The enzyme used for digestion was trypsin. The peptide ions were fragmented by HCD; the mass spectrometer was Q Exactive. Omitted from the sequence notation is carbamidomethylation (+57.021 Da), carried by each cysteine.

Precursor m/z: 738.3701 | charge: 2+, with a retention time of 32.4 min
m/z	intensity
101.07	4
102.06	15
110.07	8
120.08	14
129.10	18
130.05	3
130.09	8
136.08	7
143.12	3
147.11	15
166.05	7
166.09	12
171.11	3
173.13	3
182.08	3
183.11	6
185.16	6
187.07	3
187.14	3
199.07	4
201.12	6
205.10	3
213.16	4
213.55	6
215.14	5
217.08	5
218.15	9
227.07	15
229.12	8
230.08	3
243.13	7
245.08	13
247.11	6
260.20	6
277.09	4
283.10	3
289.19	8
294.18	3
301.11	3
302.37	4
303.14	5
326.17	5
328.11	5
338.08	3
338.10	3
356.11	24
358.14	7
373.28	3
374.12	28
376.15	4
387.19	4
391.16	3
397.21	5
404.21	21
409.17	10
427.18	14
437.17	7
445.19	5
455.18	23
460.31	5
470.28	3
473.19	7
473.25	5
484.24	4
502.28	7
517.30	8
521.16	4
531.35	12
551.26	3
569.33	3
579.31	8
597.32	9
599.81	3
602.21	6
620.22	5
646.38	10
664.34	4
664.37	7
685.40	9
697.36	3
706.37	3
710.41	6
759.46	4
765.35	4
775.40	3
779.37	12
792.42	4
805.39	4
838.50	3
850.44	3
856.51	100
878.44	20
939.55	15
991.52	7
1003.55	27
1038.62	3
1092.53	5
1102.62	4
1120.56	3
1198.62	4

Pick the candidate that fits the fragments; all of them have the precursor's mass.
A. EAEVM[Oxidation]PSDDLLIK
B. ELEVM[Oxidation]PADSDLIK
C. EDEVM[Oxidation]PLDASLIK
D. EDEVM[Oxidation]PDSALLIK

Best fit: C
Number of matched b and y ions: 3 for A, 4 for B, 15 for C and 12 for D.

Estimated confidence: very strong
Fragment assignments:
* 147.11 = y1
* 260.20 = y2
* 373.28 = y3
* 460.31 = y4
* 531.35 = y5
* 646.38 = y6
* 759.46 = y7
* 856.51 = y8
* 1003.55 = y9
* 502.28 = y9(2+)
* 1102.62 = y10
* 245.08 = b2
* 374.12 = b3
* 473.19 = b4
* 620.22 = b5
* 129.10 = y1-18
* 130.09 = y1-17
* 838.50 = y8-18
* 939.55 = y9-64
* 470.28 = y9-64(2+)
* 1038.62 = y10-64
* 227.07 = b2-18
* 356.11 = b3-18
* 455.18 = b4-18
* 602.21 = b5-18
* 102.06 = a1
* 217.08 = a2
* 445.19 = a4
* 706.37 = parent-64(2+)
* 173.13 = internal SL-28
* 183.11 = internal SL-18
* 187.07 = internal DA
* 201.12 = internal SL
* 229.12 = internal EV
* 247.11 = internal VM[Oxidation]
* 326.17 = internal PLD
* 358.14 = internal EVM[Oxidation]-18
* 376.15 = internal EVM[Oxidation]
* 387.19 = internal LDAS
* 397.21 = internal PLDA
* 484.24 = internal PLDAS
* 597.32 = internal PLDASL